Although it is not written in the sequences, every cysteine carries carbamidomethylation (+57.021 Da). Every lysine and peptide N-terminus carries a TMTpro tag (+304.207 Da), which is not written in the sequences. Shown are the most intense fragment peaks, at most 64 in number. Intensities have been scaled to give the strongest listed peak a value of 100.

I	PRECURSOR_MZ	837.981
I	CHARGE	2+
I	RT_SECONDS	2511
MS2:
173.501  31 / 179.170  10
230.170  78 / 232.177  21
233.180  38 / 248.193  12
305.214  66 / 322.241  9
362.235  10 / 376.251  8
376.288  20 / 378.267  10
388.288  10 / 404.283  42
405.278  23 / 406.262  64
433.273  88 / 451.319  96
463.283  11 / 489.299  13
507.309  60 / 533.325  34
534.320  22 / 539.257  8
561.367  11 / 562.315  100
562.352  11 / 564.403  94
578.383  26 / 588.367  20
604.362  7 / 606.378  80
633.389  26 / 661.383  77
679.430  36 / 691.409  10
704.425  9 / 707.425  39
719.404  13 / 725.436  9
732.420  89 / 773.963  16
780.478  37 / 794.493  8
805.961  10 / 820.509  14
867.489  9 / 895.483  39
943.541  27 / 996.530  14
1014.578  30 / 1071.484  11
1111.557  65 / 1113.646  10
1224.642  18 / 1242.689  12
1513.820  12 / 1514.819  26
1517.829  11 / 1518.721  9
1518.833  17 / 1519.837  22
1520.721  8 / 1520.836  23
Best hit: GAELGYESLK (98%)
Chemical formula: C63[13C]14H125N13[15N]4O23
Matched intensity: 43%
Bonds covered: 7 of 9
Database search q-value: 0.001
Taxon: Rattus norvegicus
Observed mass: 1673.947 Da
Residues whose order the peaks leave open: L4-G5, E7-S8
Fragment ions:
305.214	cleaved tag
362.235	b1
405.278	a2
433.273	b2
451.319	y1
534.320	a3
562.315	b3
564.403	y2
704.425	a5
732.420	b5
780.478	y4
867.489	a6
895.483	b6
943.541	y5
1111.557	b8
1113.646	y7
1224.642	b9
1242.689	y8

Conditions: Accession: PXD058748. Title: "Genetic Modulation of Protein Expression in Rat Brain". Sample origin: Rattus norvegicus. Recorded for this sample: material: whole brain. Enzyme used for proteolysis: trypsin. How were the spectra acquired? On Orbitrap Fusion, using HCD.